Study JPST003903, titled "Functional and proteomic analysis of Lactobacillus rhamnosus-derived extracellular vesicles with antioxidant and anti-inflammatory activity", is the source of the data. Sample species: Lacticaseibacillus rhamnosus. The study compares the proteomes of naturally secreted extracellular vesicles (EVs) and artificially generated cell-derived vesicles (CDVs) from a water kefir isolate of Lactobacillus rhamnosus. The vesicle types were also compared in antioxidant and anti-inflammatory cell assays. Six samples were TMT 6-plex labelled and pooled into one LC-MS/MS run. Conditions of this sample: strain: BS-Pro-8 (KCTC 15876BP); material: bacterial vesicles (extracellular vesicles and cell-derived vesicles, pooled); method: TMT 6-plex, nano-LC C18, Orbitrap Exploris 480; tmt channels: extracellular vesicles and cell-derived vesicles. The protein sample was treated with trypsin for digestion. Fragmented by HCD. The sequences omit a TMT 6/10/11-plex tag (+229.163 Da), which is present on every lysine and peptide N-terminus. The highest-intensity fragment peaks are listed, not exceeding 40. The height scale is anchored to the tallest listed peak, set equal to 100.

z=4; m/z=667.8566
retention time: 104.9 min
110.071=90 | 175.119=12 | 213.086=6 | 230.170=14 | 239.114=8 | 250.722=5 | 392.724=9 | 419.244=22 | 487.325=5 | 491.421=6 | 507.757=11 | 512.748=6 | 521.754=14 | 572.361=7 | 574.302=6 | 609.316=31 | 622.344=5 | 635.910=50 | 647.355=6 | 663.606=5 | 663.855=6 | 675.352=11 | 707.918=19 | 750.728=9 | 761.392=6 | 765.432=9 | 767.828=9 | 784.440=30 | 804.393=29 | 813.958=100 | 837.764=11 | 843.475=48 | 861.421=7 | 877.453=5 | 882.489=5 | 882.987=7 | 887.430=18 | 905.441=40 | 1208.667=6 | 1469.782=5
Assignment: DAGTTETHPDVKDPVIDLMR
Confidence: 0.99
Competing matches: -
Mods: only the fixed ones | Calculated monoisotopic mass: 2667.3944 Da | Precursor error: +1.1 ppm | Matched intensity: 79% | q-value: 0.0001 | Protein match: CTP synthase (pyrG, A0A0E3CKW0) | Position in protein: 400-419 | Measured neutral mass: 2667.397 Da | Order not shown by the fragments: D1-T4, V11-D13, P14-V15, I16-D17, L18-M19
Ions assigned: y12^2+ 813.958, immonium H 110.071, y7 843.475, b7 905.441, b13^3+ 609.316, int PDVKD 784.440, b6 804.393, y3 419.244, y10^2+ 707.918, b7-18 887.430, b8^2+ 521.754, tag ion 230.170, y1 175.119, b5 675.352, b17^3+ 750.728, y11^2+ 765.432, int TH 239.114, int DVK 572.361, y13^2+ iso1 882.987, y5 647.355, int PD 213.086, b4 574.302, b8-18^2+ 512.748, y14^3+ 622.344, y13^2+ 882.489